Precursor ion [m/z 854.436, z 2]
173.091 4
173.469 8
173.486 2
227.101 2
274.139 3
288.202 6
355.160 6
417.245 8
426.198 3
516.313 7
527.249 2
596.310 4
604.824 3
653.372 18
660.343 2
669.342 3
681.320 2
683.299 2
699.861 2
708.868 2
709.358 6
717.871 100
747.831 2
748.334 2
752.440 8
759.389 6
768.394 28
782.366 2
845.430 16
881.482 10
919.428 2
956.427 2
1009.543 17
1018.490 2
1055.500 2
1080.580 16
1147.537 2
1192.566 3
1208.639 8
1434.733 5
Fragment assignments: 288.202 (y2 +IR); 417.245 (y3 +E); 516.313 (y4 +V); 653.372 (y5 +H); 752.440 (y6 +V); 881.482 (y7 +E); 1009.543 (y8 +Q); 1080.580 (y9 +A); 1208.639 (y10 +Q); 604.824 (y10++); 669.342 (y11++ +E); 1434.733 (y12 +P); 717.871 (y12++); 768.394 (y13++ +T); 173.091 (b2 +TA); 274.139 (b3 +T); 956.427 (b9); 1055.500 (b10 +V); 1192.566 (b11 +H); 596.310 (y10-NH3++); 660.343 (y11-H2O++); 708.868 (y12-H2O++); 709.358 (y12-NH3++); 759.389 (y13-H2O++); 681.320 (b7-H2O); 845.430 (parent-H2O++); 227.101 (internal-PE); 355.160 (internal-PEQ); 426.198 (internal-PEQA); 683.299 (internal-PEQAQE)
Candidates, best first:
  TATPEQAQEVHVEIR - 99%
Mods: none; Share of listed intensity explained: 92%; Backbone bonds with an ion: 12 of 14; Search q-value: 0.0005; Protein match: Triosephosphate isomerase (tpi1, B6K664); Location: 175-189; Residues the ladder does not order: T1-A2, I14-R15

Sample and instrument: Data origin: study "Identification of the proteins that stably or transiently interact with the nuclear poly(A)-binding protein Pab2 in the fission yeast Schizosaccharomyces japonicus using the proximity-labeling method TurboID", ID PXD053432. Sample source (organism): Schizosaccharomyces japonicus. Sample details: material: vegetative cells; genotype: parental strain (untagged); treatment: no bait (parental control); extract: streptavidin enrichment of biotinylated proteins. The proteins had been digested by trypsin. MS/MS on Orbitrap Fusion, fragmentation by HCD.